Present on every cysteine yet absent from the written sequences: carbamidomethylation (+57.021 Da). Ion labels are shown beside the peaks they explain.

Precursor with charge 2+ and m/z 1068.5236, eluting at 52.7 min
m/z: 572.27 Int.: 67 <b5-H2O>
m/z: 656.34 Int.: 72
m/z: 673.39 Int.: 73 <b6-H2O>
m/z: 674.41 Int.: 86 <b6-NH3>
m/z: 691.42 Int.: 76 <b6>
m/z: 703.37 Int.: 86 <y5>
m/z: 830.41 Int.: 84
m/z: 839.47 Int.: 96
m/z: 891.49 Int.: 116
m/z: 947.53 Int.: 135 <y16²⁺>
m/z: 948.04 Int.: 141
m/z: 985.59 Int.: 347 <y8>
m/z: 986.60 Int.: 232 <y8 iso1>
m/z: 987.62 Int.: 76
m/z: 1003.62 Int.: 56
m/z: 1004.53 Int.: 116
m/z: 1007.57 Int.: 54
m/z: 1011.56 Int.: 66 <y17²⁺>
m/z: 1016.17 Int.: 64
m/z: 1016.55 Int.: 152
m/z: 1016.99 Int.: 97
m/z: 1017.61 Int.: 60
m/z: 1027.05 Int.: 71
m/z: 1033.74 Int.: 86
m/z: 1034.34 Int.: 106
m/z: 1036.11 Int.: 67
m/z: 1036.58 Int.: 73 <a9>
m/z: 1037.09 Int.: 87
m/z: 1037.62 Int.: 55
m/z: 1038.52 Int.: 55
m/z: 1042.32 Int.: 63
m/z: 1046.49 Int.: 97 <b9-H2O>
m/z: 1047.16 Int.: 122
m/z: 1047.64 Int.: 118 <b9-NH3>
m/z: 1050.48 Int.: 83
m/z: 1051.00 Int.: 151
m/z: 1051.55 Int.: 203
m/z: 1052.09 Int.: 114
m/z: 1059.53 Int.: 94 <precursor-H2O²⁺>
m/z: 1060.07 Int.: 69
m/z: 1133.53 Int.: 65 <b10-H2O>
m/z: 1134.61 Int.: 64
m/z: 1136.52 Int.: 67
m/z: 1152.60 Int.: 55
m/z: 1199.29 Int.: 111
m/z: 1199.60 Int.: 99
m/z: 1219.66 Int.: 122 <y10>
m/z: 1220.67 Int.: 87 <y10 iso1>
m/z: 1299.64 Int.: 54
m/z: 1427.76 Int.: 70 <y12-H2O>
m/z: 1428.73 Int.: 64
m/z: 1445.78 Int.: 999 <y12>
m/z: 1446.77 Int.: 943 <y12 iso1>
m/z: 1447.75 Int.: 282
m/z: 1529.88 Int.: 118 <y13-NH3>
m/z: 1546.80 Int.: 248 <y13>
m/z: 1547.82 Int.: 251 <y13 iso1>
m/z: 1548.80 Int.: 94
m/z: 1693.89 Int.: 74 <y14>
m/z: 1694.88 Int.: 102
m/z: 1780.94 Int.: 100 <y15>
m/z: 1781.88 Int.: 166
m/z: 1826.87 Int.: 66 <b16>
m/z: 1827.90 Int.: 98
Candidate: NQLSFTPEFSPGKTYEYK - 0.99
Calculated mass: 2135.0211 Da
Precursor mass error: +5.4 ppm
Observed mass: 2135.033 Da
Cleavage: one end was not made by the enzyme
Order not fixed by the main ion series: P7-E8, F9-S10, P11-K13, T14-E16, Y17-K18

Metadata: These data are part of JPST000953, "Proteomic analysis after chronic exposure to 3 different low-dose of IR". Whole-body medaka protein extracts separated by gel electrophoresis and in-gel digested. Sample conditions: organism: Oryzias latipes; material: whole body. The digesting enzyme was trypsin. Fragment tolerance: 0.5 m/z.